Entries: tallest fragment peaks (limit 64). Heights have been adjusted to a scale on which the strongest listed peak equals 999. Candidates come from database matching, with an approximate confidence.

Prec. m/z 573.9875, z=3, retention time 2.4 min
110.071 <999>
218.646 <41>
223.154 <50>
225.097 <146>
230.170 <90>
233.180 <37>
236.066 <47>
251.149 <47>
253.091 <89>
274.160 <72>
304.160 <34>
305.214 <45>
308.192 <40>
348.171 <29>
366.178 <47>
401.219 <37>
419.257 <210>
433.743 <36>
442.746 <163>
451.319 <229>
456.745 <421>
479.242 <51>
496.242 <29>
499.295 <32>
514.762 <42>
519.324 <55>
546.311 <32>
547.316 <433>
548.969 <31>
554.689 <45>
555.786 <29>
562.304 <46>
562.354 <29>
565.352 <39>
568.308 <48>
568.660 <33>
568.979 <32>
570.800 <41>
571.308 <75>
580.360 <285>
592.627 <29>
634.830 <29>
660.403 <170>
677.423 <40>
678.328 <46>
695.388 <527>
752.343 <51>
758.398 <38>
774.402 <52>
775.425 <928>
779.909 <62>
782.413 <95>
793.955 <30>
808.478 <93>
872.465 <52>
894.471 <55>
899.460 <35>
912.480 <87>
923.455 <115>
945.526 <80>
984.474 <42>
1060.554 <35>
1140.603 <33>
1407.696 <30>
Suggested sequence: [TMTpro]-NQIDHIDEK[TMTpro] (0.99)
Mods: a TMTpro tag on the N-terminus and a TMTpro tag on K9
Monoisotopic mass: 1718.9448 Da
Protein's organism: Homo sapiens
Measured neutral mass: 1718.941 Da
Residues whose order the peaks leave open: none
Fragment assignments:
  451.319 y1+
  580.360 y2+
  695.388 y3+
  808.478 y4+
  945.526 y5+
  1060.554 y6+
  419.257 b1+
  547.316 b2+
  660.403 b3+
  775.425 b4+
  912.480 b5+
  456.745 b5++
  1140.603 b7+
  570.800 b7++
  562.354 y2-H2O+
  758.398 b4-NH3+
  894.471 b5-H2O+
  519.324 a2+
  568.308 p-NH3+++
  223.154 internal HI-CO
  225.097 internal DH-CO
  251.149 internal HI
  253.091 internal DH
  366.178 internal IDH
  110.071 imm. H
  305.214 tag ion

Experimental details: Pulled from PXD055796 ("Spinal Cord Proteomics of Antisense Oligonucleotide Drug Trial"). Species sampled: Homo sapiens. Conditions of this sample: run type: fraction series; material: spinal cord tissue; extract: high-pH reversed-phase peptide fraction; fraction: 54. Proteins were digested with trypsin. Measured on Orbitrap Astral (HCD).